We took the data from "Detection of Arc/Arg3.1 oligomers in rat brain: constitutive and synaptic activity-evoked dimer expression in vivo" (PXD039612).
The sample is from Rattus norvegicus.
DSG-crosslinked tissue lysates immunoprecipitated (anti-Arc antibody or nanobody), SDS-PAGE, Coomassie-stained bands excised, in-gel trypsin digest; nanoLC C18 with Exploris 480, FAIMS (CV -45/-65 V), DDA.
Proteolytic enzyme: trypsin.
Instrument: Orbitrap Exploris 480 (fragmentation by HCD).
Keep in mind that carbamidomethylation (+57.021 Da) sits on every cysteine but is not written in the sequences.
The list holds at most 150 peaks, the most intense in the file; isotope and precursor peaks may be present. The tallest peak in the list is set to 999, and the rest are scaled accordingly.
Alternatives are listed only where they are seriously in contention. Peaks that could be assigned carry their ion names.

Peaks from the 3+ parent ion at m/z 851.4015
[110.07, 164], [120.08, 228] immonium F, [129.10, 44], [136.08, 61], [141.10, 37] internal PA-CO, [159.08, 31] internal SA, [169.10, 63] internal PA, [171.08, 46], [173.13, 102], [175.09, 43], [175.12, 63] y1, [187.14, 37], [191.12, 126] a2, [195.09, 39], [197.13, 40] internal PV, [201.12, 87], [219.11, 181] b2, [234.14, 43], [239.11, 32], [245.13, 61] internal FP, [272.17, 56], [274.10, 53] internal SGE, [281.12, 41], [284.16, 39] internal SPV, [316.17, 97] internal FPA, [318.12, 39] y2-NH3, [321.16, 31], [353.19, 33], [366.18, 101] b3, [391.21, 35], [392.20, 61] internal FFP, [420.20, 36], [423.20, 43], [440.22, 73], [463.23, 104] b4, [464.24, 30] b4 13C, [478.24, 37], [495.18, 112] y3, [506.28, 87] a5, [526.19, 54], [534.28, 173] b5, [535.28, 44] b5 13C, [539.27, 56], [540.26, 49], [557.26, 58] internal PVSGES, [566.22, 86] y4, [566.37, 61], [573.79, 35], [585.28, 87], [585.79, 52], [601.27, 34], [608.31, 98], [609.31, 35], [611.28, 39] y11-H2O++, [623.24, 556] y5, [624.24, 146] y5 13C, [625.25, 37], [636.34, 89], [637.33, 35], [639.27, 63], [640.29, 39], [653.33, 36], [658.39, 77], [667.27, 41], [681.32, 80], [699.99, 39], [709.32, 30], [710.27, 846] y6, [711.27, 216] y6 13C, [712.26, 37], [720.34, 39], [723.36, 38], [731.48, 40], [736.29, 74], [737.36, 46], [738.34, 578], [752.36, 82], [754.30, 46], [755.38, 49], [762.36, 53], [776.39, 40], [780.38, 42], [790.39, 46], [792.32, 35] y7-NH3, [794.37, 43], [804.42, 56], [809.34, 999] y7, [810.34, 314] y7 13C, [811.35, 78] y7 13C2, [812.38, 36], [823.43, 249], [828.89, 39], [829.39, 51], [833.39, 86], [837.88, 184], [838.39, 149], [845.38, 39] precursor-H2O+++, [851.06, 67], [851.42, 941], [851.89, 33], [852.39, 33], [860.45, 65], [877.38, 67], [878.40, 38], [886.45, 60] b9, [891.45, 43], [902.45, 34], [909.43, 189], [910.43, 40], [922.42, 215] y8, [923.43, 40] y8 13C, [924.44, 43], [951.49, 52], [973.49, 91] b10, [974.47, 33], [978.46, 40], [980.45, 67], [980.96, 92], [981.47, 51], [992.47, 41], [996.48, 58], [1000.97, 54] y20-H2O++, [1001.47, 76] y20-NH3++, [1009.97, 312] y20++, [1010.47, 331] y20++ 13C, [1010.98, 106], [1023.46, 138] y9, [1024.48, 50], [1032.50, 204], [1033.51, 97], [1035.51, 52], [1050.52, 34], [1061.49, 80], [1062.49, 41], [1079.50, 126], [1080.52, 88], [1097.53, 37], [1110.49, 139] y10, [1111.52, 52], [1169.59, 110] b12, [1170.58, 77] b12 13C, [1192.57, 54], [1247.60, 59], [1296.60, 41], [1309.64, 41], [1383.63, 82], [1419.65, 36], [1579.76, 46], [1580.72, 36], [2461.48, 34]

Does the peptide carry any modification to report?
None to report.

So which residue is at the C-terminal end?
Arginine [R].

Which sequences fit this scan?
1. AFFPAPPSASPVSGESTIVSGACCR [very high]

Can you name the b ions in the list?
b2, b3, b4, b5, b9, b10 and b12.

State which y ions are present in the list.
y1, y3, y4, y5, y6, y7, y8, y9, y10 and y20.

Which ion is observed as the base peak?
m/z 809.34 is y7: the last 7 residues (VSGACCR), charge 1+.

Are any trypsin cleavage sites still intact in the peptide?
Count: 0.